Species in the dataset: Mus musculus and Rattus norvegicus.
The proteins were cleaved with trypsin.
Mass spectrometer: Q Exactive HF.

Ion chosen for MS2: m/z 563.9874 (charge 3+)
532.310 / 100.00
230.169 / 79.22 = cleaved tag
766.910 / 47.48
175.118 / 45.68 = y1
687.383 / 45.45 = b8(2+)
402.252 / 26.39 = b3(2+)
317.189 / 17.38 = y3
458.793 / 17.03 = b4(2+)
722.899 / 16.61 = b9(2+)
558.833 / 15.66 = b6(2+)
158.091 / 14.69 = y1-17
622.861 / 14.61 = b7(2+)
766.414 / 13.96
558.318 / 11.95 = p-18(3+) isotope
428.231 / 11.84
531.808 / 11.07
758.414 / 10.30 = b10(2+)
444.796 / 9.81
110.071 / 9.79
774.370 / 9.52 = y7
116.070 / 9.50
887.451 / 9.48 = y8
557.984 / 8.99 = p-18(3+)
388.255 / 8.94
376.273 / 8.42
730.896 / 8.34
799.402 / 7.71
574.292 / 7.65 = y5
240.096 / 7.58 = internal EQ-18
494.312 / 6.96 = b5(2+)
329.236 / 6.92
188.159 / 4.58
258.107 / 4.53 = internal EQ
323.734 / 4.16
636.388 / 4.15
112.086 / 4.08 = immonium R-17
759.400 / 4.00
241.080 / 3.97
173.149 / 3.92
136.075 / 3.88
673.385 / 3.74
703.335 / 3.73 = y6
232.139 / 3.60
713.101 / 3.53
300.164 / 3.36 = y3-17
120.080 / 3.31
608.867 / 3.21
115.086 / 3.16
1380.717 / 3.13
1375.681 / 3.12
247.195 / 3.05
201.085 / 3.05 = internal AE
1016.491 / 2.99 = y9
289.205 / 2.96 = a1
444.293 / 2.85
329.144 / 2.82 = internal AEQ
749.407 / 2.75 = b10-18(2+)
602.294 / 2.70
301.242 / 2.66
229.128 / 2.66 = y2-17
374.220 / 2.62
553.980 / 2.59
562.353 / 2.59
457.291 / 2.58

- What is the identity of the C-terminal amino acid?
  It is arginine (R).

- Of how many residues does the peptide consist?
  11 residues.

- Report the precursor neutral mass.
  1688.940 Da, which is the difference m/z − 1.00728 multiplied by 3.

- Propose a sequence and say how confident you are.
    [TMT6plex]-SK[TMT6plex]ELAEQEAAR 99%

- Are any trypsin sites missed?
  Cleavage was missed after K2, for a total of 1.